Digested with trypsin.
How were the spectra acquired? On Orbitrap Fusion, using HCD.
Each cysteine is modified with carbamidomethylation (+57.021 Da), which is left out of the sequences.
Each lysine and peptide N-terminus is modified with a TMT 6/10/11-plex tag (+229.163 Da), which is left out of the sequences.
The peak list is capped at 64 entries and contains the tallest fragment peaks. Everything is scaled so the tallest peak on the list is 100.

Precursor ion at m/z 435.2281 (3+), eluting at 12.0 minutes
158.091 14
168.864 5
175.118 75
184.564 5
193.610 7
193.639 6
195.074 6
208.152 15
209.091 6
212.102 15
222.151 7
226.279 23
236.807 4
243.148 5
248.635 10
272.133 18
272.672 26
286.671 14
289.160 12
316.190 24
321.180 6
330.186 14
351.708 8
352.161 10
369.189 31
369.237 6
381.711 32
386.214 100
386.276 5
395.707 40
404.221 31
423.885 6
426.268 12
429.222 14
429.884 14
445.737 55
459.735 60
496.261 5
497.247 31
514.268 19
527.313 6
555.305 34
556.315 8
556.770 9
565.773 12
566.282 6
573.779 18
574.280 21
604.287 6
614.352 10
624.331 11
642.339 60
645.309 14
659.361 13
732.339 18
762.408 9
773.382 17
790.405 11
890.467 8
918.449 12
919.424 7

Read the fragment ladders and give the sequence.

Neutral precursor mass: 1302.662 Da, from m/z 435.2281 at charge 3+.

y ladder, read from the C-terminal end, beginning with water plus a proton (19.018):
y1 175.118: +156.100 = R
y2 289.160: +114.042 = N
y3 386.214: +97.054 = P
y4 514.268: +128.054 = Q
y5 645.309: +131.041 = M
y6 732.339: +87.030 = S
From the last y ion to the whole peptide (MH+): 571.33 = a mass that would fit R + W, after taking off the terminal +229.16

Series: b; read from: N-terminus; start: a proton (1.007):
b1 386.276: +385.269 = R with the terminal +229.16
b(n) 659.361: +273.085 = residues left unassigned
b(n) 790.405: +131.044 = M
b(n) 918.449: +128.044 = Q
Spacing between the final b ion and MH+ minus water: 367.21 = residues left unassigned

The complement of y 732.339 lies 186.06 from b 386.276: a mass that would fit W, or A + D, or E + G

So far the sequence reads R[186.06]SMQPNR, with masses in place of the unread parts.

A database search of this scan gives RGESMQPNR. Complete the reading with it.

186.06: GE, 186.064 by calculation
Calculated mass 1302.667 Da; observed 1302.662 Da.

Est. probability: 99%
What each peak is: 158.091 y1-NH3 | 175.118 y1 | 193.610 y3²⁺ | 193.639 b1²⁺ | 212.102 int. PN | 222.151 b2²⁺ | 272.133 y2-NH3 | 286.671 b3²⁺ | 289.160 y2 | 321.180 b4-H2O²⁺ | 330.186 b4²⁺ | 369.189 y3-NH3 | 386.214 y3 | 386.276 b1 | 395.707 b5²⁺ | 426.268 b2-NH3 | 429.222 prec-H2O³⁺ | 459.735 b6²⁺ | 496.261 y4-H2O | 497.247 y4-NH3 | 514.268 y4 | 555.305 b3-NH3 | 556.770 b8-NH3²⁺ | 642.339 b4-NH3 | 645.309 y5 | 659.361 b4 | 732.339 y6 | 762.408 a5 | 773.382 b5-NH3 | 790.405 b5 | 890.467 a6 | 918.449 b6